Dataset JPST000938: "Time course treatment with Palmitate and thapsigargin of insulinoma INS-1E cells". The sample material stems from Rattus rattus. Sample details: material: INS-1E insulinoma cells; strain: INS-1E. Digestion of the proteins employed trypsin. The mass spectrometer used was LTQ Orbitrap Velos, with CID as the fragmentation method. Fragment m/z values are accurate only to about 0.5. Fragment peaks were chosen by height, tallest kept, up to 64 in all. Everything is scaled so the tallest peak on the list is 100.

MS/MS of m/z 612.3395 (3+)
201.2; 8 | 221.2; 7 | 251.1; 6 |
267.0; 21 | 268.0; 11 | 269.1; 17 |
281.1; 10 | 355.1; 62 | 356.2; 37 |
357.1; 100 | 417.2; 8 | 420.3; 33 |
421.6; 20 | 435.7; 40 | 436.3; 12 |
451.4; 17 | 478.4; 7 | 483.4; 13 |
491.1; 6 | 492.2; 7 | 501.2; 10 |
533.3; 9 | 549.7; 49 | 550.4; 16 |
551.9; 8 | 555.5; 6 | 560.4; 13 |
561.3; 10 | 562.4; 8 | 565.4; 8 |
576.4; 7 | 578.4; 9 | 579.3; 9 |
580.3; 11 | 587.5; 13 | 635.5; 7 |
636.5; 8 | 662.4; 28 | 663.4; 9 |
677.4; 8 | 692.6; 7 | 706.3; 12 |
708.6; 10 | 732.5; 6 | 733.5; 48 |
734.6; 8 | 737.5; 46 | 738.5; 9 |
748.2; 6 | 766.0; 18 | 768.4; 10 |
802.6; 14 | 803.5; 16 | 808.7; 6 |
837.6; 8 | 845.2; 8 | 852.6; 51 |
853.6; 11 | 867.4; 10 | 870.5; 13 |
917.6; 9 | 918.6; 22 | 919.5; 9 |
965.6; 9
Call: [iTRAQ8plex]-DLEAHIDTANK[iTRAQ8plex]
Reliability: confident
PTMs: an iTRAQ 8-plex tag on the N-terminus and an iTRAQ 8-plex tag on K11; Molecular formula: C65[13C]14H131N21[15N]2O26; Matched intensity: 43%; Cleavages seen: 10 of 10; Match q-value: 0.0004; Neutral mass: 1833.997 Da
Fragment assignments: y5 at 852.6, b7++ at 549.7, b4 at 733.5, y4 at 737.5, b5++ at 435.7, b1 at 420.3, b3 at 662.4, y1 at 451.4, y6++ or b6-H2O++ at 483.4, b5 at 870.5, y8++ at 587.5, y5 iso1 at 853.6, y10++ at 708.6, y4 iso1 at 738.5, b3 iso1 at 663.4, y6 at 965.6, y8-H2O++ at 578.4, b2 at 533.3, y2 at 565.4, b4 iso1 at 734.6, y3 at 636.5, y7++ at 551.9